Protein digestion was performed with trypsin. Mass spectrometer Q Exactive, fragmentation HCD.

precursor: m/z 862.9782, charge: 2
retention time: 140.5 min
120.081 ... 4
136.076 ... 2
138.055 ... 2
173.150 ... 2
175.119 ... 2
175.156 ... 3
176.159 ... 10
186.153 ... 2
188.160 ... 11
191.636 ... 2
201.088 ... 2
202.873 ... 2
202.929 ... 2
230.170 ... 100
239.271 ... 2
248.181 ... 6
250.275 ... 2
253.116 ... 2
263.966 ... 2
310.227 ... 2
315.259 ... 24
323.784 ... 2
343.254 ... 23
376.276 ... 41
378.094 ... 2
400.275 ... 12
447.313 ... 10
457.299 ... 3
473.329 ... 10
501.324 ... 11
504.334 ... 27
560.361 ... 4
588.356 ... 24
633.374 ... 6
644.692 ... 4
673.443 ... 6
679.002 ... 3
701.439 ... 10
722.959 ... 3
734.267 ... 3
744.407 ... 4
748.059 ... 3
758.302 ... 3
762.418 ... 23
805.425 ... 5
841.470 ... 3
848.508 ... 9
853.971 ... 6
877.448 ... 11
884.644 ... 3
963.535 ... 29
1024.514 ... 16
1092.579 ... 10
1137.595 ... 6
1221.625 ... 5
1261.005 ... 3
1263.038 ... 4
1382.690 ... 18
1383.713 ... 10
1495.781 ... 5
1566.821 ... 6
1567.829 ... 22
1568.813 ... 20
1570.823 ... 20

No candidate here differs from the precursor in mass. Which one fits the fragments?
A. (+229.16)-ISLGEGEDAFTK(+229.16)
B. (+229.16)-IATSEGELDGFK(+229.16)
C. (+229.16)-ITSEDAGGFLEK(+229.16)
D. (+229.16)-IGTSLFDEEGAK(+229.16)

It's D: (+229.16)-IGTSLFDEEGAK(+229.16).

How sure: 99%
Labelled peaks: 120.08 [imm F] | 230.17 [tag ion] | 315.26 [a1] | 343.25 [b1] | 376.28 [y1] | 400.28 [b2] | 447.31 [y2] | 473.33 [a3] | 501.32 [b3] | 504.33 [y3] | 560.36 [a4] | 588.36 [b4] | 633.37 [y4] | 673.44 [a5] | 701.44 [b5] | 744.41 [y5-H2O] | 762.42 [y5] | 848.51 [b6] | 853.97 [prec-H2O++] | 877.45 [y6] | 963.54 [b7] | 1024.51 [y7] | 1092.58 [b8] | 1137.60 [y8] | 1221.63 [b9] | 1382.69 [y11]